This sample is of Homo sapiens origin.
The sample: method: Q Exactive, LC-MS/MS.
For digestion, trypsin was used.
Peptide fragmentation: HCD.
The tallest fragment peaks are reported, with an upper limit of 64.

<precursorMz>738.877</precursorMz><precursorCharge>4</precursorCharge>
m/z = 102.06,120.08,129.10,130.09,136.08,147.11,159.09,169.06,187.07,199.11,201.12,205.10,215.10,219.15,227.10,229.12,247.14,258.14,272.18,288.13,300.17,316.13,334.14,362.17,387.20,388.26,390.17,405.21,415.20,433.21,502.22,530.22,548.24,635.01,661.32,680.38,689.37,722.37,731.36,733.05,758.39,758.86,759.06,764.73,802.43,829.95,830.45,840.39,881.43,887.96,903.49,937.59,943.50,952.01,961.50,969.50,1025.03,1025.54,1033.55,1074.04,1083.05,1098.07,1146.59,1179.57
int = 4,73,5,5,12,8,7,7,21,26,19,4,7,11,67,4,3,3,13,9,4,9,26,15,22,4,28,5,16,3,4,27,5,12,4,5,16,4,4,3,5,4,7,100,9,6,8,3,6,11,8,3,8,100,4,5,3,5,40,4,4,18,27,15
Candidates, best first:
1. EGFVDLPEYPFGLESRVATRWDIQK - 99%
PTMs: none
Share of listed intensity explained: 86%
Protein: S-methylmethionine--homocysteine S-methyltransferase BHMT2 (BHMT2, Q9H2M3)
Residues: 250-274
Measured neutral mass: 2951.479 Da
Order taken from the database: E1-G2, G12-E14, S15-R20, W21-D22, I23-Q24
Fragment ions:
- a1, 102.06
- immonium F, 120.08
- y1-H2O, 129.10
- y1-NH3, 130.09
- immonium Y, 136.08
- y1, 147.11
- immonium W, 159.09
- b2-H2O, 169.06
- b2, 187.07
- internal-PE-CO, 199.11
- internal-DL-CO, 201.12
- internal-GF, 205.10
- internal-VD, 215.10
- internal-FV-CO, 219.15
- internal-PE, 227.10
- internal-DL, 229.12
- internal-FV, 247.14
- y2-NH3, 258.14
- b3-H2O, 316.13
- b3, 334.14
- internal-FVD, 362.17
- y3, 388.26
- internal-PEY, 390.17
- a4, 405.21
- b4-H2O, 415.20
- b4, 433.21
- b5-H2O, 530.22
- b5, 548.24
- y16 3+, 635.01
- b6, 661.32
- y11 2+, 680.38
- y5, 689.37
- y19 3+, 764.73
- y20 3+, 802.43
- y14 2+, 829.95
- y14 2+ iso1, 830.45
- y15 2+, 903.49
- y16-NH3 2+, 943.50
- y16 2+, 952.01
- y17-NH3 2+, 1025.03
- y17-NH3 2+ iso1, 1025.54
- y17 2+, 1033.55
- y18 2+, 1098.07
- y19 2+, 1146.59